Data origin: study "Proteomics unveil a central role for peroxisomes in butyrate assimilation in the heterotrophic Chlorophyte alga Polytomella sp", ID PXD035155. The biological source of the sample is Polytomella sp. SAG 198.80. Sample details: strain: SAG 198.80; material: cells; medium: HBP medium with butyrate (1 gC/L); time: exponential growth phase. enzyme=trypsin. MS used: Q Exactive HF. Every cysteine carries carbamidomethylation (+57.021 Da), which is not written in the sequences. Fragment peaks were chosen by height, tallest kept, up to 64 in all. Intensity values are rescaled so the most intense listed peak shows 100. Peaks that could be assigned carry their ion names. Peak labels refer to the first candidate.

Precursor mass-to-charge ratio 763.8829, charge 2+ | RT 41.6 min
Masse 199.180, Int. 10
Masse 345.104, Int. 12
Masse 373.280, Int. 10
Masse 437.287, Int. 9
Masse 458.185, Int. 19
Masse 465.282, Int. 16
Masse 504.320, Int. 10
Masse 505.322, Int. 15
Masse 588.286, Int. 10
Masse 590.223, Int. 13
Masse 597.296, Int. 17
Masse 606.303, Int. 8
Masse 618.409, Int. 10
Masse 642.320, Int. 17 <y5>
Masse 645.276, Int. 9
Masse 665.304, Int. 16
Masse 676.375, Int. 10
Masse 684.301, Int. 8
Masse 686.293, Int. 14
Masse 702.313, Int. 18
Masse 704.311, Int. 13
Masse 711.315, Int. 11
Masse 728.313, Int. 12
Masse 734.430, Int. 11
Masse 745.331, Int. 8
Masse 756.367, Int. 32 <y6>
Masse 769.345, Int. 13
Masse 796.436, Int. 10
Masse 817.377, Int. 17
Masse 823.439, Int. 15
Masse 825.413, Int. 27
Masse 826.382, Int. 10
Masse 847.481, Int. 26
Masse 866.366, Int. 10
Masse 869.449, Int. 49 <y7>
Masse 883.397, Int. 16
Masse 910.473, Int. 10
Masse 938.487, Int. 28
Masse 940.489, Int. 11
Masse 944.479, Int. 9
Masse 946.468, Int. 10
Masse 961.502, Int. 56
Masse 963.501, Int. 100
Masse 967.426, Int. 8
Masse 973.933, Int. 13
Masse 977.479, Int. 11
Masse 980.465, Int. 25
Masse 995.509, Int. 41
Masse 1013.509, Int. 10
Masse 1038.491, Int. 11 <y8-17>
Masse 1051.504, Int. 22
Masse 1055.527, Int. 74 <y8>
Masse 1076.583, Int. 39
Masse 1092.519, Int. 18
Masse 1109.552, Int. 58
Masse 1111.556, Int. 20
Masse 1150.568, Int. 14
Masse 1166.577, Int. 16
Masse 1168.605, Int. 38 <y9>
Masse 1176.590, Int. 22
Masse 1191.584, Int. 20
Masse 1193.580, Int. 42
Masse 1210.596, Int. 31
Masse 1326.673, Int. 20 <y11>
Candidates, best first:
1) AESALWLNGQYFK - very high
PTMs: none
Theoretical neutral mass: 1525.7565 Da
Mass error: -3.5 ppm
Intensity explained: 18%
Cleavages seen: 6 of 12
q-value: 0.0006
Protein match: 4Fe-4S Mo/W bis-MGD-type domain-containing protein (PPAR00522_LOCUS2517, A0A7S0YAQ0)
Protein positions: 388-400
Residues the ladder does not order: A1-E2, S3-A4, G9-K13